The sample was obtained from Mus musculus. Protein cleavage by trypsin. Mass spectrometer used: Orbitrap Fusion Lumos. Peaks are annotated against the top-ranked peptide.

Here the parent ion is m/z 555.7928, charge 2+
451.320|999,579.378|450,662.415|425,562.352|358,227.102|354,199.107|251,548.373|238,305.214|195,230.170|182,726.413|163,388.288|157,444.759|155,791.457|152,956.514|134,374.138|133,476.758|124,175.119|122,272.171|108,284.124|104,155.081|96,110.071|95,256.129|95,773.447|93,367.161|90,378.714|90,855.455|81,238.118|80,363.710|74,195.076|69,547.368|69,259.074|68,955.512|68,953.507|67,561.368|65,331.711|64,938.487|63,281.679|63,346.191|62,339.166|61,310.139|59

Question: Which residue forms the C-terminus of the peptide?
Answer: K (lysine).

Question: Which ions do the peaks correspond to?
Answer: 451.320 (y1 +K(tmtpro)), 579.378 (y2 +Q), 726.413 (y3 +M(ox)), 855.455 (y4 +E), 476.758 (y5²⁺ +P), 256.129 (b3 +TGP), 561.368 (y2-H2O), 562.352 (y2-NH3), 662.415 (y3-CH4SO), 791.457 (y4-CH4SO), 444.759 (y5-CH4SO²⁺), 238.118 (b3-H2O), 367.161 (b4-H2O), 284.124 (int GPE), 374.138 (int PEM(ox)), 305.214 (intact tag)

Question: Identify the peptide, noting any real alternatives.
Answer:
1. TGPEM(ox)QK(tmtpro) (confidence 99%)

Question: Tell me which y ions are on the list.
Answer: y1, y2, y3, y4 and y5.